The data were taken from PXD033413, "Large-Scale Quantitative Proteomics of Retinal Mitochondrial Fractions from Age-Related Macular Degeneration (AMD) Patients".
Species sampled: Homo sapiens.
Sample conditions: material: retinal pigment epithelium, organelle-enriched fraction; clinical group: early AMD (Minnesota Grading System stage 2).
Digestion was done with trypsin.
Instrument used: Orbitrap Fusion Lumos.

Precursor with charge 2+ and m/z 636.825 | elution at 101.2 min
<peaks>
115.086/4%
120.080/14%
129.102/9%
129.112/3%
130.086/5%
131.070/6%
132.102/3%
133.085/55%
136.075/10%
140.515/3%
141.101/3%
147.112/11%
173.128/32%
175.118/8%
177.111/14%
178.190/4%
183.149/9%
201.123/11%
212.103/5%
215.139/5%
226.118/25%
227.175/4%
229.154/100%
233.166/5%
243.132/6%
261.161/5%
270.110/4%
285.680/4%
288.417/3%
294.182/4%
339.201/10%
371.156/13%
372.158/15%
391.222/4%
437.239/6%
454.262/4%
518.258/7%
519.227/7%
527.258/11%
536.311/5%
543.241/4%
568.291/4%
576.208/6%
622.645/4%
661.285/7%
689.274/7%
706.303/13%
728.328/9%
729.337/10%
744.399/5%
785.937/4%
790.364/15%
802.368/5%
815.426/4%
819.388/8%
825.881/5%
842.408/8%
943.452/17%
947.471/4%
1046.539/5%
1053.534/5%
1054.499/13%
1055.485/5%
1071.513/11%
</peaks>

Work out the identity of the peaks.
132.102 is y1, 229.154 is y2, 454.262 is y4, 243.132 is b2, 543.241 is b5, 706.303 is b6, 819.388 is b7, 339.201 is y3-H2O, 437.239 is y4-NH3, 689.274 is b6-NH3, 802.368 is b7-NH3, 215.139 is a2, 136.075 is immonium Y

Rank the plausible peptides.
{"IEGENYLPQPI": "99%"}

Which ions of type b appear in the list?
b2, b5, b6 and b7.

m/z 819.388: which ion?
m/z 819.388 corresponds to b7, i.e. the first 7 residues (IEGENYL), charge 1+.